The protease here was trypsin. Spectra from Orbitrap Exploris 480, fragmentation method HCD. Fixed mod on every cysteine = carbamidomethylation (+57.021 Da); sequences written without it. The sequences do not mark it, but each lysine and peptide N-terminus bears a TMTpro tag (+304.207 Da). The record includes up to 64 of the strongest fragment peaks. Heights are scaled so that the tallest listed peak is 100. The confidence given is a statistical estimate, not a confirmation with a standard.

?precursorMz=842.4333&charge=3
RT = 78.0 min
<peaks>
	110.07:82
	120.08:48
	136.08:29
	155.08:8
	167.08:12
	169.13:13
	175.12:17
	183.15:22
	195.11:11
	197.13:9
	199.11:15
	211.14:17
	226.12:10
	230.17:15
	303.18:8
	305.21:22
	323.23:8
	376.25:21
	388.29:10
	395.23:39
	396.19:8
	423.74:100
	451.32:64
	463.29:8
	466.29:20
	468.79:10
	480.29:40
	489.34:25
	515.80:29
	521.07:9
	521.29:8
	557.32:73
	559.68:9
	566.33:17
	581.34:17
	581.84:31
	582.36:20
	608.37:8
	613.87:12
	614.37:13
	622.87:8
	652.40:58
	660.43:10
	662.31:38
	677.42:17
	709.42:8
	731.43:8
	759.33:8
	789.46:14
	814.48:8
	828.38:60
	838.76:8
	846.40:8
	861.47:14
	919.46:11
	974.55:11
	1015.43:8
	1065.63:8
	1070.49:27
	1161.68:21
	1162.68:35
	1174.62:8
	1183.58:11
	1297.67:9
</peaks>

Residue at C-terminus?
Arginine, R.

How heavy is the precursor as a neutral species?
2524.278 Da [(m/z − 1.00728) × 3].

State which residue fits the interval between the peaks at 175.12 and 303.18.
The two peaks differ by 128.06; this matches glutamine (Q), residue mass 128.06.

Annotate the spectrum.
{"y(1)": 175.12, "y(2)": 303.18, "y(5)": 662.31, "b(1)": 376.25, "b(2)": 489.34, "b(3)": 652.40, "b(4)": 789.46, "b(4)++": 395.23, "b(5)++": 423.74, "b(6)++": 480.29, "b(7)++": 515.80, "b(8)++": 566.33, "b(9)++": 622.87, "y(7)-H3PO4": 828.38, "y(9)-H3PO4": 1070.49, "y(10)-H3PO4": 1183.58, "b(8)-H2O++": 557.32, "b(9)-H2O++": 613.87, "internal QP": 226.12, "imm. H": 110.07, "imm. Y": 136.08, "whole tag": 305.21, "b(9)-H2O++ isotope": 614.37}

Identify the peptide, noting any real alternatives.
AIYHGLATLLNQPS[+79.9663]PMMQR (confidence 0.99)

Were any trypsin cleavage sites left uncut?
None present.

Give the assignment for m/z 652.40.
mz=652.40; ion=b(3); description=the first 3 residues (AIY), charge 1+

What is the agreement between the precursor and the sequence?
Against the calculated m/z of 842.4292, the error is +4.9 ppm.